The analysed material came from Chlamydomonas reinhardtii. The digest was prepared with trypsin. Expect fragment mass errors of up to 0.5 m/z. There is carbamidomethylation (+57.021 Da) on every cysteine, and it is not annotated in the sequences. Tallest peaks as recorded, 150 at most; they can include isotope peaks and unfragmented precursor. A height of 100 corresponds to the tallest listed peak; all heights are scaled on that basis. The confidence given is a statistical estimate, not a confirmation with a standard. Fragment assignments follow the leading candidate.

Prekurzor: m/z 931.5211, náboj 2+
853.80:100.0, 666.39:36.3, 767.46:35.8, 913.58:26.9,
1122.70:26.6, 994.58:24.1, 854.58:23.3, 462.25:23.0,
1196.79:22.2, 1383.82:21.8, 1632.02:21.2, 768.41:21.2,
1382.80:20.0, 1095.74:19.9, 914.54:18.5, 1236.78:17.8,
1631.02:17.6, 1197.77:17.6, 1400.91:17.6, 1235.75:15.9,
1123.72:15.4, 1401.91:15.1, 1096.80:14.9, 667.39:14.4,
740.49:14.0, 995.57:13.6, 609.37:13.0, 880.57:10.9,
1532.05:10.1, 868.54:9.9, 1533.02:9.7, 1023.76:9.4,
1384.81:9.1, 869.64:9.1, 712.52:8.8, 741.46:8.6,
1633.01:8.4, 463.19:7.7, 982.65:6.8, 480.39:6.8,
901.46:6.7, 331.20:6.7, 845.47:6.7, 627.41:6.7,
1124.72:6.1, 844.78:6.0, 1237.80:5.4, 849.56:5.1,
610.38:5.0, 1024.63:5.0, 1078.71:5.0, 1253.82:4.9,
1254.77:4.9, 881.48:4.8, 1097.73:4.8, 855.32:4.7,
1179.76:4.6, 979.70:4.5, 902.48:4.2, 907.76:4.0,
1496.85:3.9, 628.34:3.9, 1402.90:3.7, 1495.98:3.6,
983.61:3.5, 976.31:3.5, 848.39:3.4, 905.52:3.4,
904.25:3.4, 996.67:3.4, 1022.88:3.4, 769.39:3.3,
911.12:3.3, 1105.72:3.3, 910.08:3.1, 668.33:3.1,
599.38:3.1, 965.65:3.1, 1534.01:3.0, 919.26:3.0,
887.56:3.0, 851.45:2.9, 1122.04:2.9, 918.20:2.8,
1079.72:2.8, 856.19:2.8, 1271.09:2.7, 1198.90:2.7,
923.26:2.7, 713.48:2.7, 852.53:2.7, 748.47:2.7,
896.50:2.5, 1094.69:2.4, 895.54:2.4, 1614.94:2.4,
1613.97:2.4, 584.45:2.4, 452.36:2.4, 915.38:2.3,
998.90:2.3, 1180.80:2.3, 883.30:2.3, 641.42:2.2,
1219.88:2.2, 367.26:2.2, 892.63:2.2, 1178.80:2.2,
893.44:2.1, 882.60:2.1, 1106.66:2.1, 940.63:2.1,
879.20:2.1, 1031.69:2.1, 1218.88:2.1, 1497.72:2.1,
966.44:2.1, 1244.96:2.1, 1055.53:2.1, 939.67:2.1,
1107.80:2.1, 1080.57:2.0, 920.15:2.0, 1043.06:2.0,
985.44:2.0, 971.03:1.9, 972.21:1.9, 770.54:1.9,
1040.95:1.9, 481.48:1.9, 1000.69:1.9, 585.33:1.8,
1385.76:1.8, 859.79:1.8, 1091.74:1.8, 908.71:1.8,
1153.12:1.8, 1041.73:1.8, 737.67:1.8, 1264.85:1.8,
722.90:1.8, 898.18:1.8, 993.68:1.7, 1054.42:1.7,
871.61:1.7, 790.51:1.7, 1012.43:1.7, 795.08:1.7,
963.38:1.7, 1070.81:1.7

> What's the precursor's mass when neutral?
1861.028 Da, calculated as (m/z − 1.00728) × 2.

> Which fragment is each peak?
331.20,y3
462.25,y4
609.37,y5
666.39,y6
767.46,y7
880.57,y8
994.58,y9
1122.70,y10
1235.75,y11
1382.80,y12
853.80,y15^2
367.26,b4
480.39,b5
627.41,b6
740.49,b7
868.54,b8
982.65,b9
1095.74,b10
1196.79,b11
1253.82,b12
1400.91,b13
1532.05,b14
1631.02,b15
1105.72,y10-NH3
965.65,b9-NH3
1078.71,b10-NH3
1178.80,b11-H2O
1179.76,b11-NH3
1236.78,b12-NH3
1383.82,b13-NH3
1613.97,b15-NH3
452.36,a5
599.38,a6
712.52,a7
463.19,y4+i
481.48,b5+i
610.38,y5+i
667.39,y6+i
741.46,b7+i
768.41,y7+i
881.48,y8+i
983.61,b9+i
995.57,y9+i
1079.72,b10-NH3+i
1096.80,b10+i
1106.66,y10-NH3+i
1123.72,y10+i
1180.80,b11-NH3+i
1197.77,b11+i
1237.80,b12-NH3+i
1254.77,b12+i
1384.81,b13-NH3+i
1401.91,b13+i
1533.02,b14+i
1614.94,b15-NH3+i
1632.02,b15+i

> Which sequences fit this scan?
- GVPLLFLQNITGFMVGR	very high, 99%

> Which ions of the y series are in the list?
y3, y4, y5, y6, y7, y8, y9, y10, y11, y12 and y15.